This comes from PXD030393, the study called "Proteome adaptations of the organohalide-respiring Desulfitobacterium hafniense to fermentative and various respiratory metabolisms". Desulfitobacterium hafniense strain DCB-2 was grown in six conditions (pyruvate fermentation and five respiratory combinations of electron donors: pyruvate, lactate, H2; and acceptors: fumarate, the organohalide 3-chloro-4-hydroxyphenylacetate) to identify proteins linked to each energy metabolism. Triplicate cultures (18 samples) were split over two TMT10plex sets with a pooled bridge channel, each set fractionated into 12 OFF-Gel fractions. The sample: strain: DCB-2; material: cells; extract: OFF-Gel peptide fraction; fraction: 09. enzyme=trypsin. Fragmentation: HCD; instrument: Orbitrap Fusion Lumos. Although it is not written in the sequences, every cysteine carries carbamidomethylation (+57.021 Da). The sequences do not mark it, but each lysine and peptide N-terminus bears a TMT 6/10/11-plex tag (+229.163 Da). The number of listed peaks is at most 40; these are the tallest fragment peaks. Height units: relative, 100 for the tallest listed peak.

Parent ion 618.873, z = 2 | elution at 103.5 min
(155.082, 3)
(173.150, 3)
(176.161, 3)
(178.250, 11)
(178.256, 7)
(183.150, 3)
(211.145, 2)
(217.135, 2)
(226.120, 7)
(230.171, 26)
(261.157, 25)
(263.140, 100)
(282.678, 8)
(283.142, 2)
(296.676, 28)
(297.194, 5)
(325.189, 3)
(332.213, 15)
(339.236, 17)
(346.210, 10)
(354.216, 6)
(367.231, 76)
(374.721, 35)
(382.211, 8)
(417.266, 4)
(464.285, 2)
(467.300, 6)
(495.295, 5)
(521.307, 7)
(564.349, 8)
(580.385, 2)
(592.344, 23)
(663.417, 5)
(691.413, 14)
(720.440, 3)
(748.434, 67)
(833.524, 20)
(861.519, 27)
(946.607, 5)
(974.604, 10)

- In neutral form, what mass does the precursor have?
  Subtract 1.00728 from the m/z and multiply the result by 2: 1235.731 Da.

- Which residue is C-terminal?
  It is phenylalanine (F).

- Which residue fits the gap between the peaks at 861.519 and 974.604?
  gap=113.085; residue=leucine or isoleucine (L/I); residue mass=113.084

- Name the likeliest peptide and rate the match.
  HPGAVGILPF - 99%

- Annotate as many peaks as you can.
  int(PG) = 155.08, int(LP-CO) = 183.15, int(LP) = 211.15, int(PGA) = 226.12, intact tag = 230.17, y2 = 263.14, int(PGAV) = 325.19, a1 = 339.24, b5++ = 346.21, b1 = 367.23, b6++ = 374.72, int(PGAVG) = 382.21, b2 = 464.29, int(PGAVGI) = 495.30, b3 = 521.31, a4 = 564.35, b4 = 592.34, a5 = 663.42, b5 = 691.41, a6 = 720.44, b6 = 748.43, a7 = 833.52, b7 = 861.52, a8 = 946.61, b8 = 974.60

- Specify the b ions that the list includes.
  b1, b2, b3, b4, b5, b6, b7 and b8.

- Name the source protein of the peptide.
  NUDIX hydrolase (Dhaf_3464, B8FQ21), residues 56 to 65.

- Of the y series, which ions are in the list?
  y2.